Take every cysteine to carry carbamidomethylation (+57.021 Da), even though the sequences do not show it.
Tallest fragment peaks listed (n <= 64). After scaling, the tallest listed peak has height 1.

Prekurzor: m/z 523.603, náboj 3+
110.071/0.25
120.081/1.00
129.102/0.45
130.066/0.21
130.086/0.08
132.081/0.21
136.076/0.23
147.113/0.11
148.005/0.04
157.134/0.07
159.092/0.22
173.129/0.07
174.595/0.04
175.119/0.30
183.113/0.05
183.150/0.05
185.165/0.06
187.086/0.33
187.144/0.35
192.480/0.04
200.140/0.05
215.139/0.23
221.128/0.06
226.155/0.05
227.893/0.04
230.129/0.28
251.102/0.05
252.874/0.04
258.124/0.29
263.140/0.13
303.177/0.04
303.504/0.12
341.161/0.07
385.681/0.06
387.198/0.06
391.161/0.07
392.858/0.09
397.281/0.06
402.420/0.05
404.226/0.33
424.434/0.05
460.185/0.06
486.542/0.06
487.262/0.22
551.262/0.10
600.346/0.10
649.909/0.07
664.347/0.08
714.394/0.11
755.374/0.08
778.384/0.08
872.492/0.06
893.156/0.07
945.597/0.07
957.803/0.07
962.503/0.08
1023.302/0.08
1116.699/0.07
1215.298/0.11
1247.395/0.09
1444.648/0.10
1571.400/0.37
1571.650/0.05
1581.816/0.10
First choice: AWTLATFNLM[Oxidation]TQR
Probability correct: 0.99
Chemical formula: C70H109N19O20S
Monoisotopic mass: 1567.7817 Da
Cleavages seen: 7 of 12
Peaks accounted for:
120.081  imm F
159.092  imm W
175.119  y1
230.129  a2
258.124  b2
303.177  y2
341.161  b3-H2O
387.198  y3-NH3
404.226  y3
487.262  y4-CH4SO
551.262  y4
600.346  y5-CH4SO
664.347  y5
714.394  y6-CH4SO
778.384  y6
962.503  y8-CH4SO

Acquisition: Species sampled: Schistosoma mansoni. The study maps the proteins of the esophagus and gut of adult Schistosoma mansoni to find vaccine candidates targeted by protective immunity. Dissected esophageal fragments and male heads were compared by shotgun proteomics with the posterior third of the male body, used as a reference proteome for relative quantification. Experimental condition: material: esophageal fragment; time: adult, 45 days after mouse infection. The proteins underwent trypsin digestion.